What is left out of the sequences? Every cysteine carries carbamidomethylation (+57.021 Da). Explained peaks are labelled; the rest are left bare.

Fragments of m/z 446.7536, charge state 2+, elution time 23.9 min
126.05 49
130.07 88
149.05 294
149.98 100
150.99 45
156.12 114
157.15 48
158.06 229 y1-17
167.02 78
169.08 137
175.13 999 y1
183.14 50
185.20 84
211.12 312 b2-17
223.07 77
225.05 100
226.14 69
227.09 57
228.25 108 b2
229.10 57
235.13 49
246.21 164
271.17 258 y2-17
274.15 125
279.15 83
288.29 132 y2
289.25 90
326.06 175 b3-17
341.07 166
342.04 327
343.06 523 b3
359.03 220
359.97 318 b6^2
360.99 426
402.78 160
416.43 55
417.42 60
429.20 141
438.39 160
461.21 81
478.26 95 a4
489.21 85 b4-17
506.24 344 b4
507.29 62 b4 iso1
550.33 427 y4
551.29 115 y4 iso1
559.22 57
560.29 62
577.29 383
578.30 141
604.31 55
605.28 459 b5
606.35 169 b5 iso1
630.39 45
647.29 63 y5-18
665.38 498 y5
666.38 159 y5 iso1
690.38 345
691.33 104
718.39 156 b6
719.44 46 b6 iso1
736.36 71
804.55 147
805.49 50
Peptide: ARDYVLR
Match probability: 99%
Also possible: none in contention
Modified residues: none | Elemental formula: C39H65N13O11 | Calculated monoisotopic mass: 891.4926 Da | Bond coverage: 5 of 6 | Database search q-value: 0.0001 | Source protein: Adenylosuccinate synthetase (purA, A0QQH7) | Protein's organism: Mycolicibacterium smegmatis | Order not fixed by the main ion series: A1-R2

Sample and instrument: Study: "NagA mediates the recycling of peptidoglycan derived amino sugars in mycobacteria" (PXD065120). Derived from Mycolicibacterium smegmatis. Digest: trypsin. Acquisition was done on Orbitrap Fusion. Fragment tolerance: 0.5 m/z.